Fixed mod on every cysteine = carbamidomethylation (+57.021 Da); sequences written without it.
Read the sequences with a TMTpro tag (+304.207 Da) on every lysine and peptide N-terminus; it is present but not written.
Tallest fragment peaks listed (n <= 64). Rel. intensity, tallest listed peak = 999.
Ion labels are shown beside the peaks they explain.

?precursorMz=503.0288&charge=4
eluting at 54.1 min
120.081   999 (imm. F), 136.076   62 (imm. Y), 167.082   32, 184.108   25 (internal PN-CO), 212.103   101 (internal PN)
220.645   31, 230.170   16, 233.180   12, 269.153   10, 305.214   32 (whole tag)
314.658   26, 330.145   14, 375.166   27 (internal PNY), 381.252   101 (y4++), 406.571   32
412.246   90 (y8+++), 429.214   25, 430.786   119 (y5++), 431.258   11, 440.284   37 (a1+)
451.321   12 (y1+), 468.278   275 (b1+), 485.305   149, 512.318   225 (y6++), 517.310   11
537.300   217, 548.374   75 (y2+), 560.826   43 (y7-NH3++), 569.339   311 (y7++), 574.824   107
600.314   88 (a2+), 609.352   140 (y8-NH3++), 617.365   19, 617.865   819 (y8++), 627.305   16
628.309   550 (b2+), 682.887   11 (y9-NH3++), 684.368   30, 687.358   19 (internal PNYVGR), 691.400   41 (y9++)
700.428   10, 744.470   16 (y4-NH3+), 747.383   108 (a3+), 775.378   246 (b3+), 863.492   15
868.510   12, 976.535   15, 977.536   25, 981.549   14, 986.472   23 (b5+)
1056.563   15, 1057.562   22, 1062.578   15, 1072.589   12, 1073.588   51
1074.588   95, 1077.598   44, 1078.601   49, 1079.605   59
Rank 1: YCFPNYVGRPK
Chance of being right: 99%
PTMs: only the fixed ones; Elemental formula: C81[13C]14H143N19[15N]4O22S; Precursor mass error: +0.6 ppm; Share of listed intensity explained: 79%; Bonds covered: 9 of 10; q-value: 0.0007; Observed mass: 2008.086 Da

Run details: The sample originates from Mus musculus. Recorded for this sample: extract: streptavidin-enriched biotinylated proteins; fraction: fraction 11. Peptides were generated by digestion with trypsin. Fragmented using HCD.